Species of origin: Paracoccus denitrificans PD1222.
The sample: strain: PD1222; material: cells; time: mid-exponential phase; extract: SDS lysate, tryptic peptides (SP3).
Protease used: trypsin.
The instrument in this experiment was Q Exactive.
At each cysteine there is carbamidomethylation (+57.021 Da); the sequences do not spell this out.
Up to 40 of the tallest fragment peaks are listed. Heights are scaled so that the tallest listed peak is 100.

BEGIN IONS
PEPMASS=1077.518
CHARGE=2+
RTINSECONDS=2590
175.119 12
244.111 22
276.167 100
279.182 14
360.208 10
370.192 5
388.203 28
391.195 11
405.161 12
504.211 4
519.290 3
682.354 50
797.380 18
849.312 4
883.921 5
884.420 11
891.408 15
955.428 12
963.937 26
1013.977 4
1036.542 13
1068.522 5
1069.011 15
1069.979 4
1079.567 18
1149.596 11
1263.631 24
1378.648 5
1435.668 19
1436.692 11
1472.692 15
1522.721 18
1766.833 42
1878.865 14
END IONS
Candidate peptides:
#1 KVCPFSGDNAPAIDYKDTR (prob. 99%)
Elemental formula: C93H144N26O31S
Backbone bonds with an ion: 13 of 18
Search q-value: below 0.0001
Taxon: Paracoccus denitrificans
Fragment matches:
- 175.119: y1
- 276.167: y2
- 360.208: a3
- 370.192: b3-H2O
- 388.203: b3
- 391.195: y3
- 405.161: int. CPF
- 504.211: int. PFSGD
- 519.290: y4
- 682.354: y5
- 797.380: y6
- 883.921: y16²⁺
- 891.408: b8
- 955.428: y17-NH3²⁺
- 963.937: y17²⁺
- 1068.522: parent-H2O²⁺
- 1069.011: parent-NH3²⁺
- 1149.596: y10
- 1263.631: y11
- 1378.648: y12
- 1435.668: y13
- 1472.692: b14
- 1522.721: y14
- 1766.833: y16
- 1878.865: b17